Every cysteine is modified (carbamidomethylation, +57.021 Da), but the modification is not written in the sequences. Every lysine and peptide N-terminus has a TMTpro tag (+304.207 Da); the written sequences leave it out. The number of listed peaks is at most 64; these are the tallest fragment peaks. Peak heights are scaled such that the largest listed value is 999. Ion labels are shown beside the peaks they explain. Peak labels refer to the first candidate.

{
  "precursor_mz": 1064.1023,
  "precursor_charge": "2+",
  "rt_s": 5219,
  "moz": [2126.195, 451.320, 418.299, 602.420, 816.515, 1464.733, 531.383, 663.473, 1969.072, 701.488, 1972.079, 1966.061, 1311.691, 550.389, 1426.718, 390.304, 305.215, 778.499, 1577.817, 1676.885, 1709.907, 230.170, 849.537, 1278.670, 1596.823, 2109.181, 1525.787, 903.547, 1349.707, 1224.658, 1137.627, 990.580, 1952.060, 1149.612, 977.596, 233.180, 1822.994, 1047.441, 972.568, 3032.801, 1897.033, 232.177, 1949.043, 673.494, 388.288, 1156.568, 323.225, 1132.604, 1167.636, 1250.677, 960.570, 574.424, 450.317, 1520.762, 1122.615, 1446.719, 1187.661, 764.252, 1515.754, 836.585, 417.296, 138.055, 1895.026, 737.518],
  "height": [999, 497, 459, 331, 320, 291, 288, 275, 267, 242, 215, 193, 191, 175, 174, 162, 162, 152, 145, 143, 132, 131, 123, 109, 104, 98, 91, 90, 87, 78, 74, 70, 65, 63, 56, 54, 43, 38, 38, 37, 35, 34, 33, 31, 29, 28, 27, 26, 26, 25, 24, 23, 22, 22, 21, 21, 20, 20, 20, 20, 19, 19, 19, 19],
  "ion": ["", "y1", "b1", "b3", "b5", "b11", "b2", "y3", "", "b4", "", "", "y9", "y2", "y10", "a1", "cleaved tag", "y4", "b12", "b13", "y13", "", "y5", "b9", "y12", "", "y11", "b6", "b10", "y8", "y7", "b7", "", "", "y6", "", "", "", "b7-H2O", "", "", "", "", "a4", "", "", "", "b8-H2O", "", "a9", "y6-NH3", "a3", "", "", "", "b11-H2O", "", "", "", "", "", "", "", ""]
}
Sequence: ILAVDSSCQADLVK, near certain, 99%
Elemental formula: C80[13C]14H161N19[15N]4O29S | Precursor error: -0.1 ppm | Explained intensity: 66% | Order taken from the database: none

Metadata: The sample was obtained from Rattus norvegicus. Sample details: material: hippocampus; time: young adult (8 weeks old at start); tmt mix: ethanol gavage and water gavage rats; fraction: 6. Digested with trypsin. Acquired on Q Exactive HF.